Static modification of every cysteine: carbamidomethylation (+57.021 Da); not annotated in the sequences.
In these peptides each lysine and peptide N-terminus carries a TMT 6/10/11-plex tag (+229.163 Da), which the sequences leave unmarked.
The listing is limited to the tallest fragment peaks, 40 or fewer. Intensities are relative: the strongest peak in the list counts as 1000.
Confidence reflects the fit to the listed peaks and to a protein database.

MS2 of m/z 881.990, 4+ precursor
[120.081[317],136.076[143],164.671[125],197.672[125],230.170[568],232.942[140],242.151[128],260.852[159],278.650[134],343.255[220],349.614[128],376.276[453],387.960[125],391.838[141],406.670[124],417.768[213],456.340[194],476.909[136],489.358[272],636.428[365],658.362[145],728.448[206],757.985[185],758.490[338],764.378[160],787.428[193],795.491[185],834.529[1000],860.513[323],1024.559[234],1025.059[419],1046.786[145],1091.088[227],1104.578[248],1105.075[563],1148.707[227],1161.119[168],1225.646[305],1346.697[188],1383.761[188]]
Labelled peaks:
- y1 +K, 376.276
- y2 +I, 489.358
- y3 +F, 636.428
- y5 +PT, 834.529
- y5 2+, 417.768
- b1 +L, 343.255
- b2 +L, 456.340
- b5 +EFQ, 860.513
- b9 2+, 757.985
- b13 2+, 1024.559
- b14 2+ +C, 1104.578
- b15 2+ +I, 1161.119
- internal-QL, 242.151
- immonium F, 120.081
- cleaved tag, 230.170
- b9 2+ 13C, 758.490
- b13 2+ 13C, 1025.059
- b14 2+ 13C, 1105.075
Plausible peptides:
1. LLEFQLALKDCEECIQLEPTFIK (99%)
Chemical formula: C152[13C]12H265N32[15N]3O45S2
Theoretical neutral mass: 3523.9279 Da
Intensity explained: 63%
From protein: Stress-induced-phosphoprotein 1 (STIP1, A0ABI8AM07)
Location: 407-429
Organism: Felis catus
Observed mass: 3523.931 Da
Residues whose order the peaks leave open: E3-Q5, L6-K9, D10-E13, Q16-E18, P19-T20

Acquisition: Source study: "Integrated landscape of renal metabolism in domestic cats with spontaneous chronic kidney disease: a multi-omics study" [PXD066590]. Origin (species): Felis catus. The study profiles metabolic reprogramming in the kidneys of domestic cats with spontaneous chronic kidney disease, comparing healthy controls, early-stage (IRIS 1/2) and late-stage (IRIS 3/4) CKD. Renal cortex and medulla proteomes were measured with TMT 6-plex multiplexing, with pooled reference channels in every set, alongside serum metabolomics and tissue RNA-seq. Experimental condition: material: kidney medulla. Digestion of the proteins employed trypsin. Spectra were acquired on Orbitrap Fusion Lumos.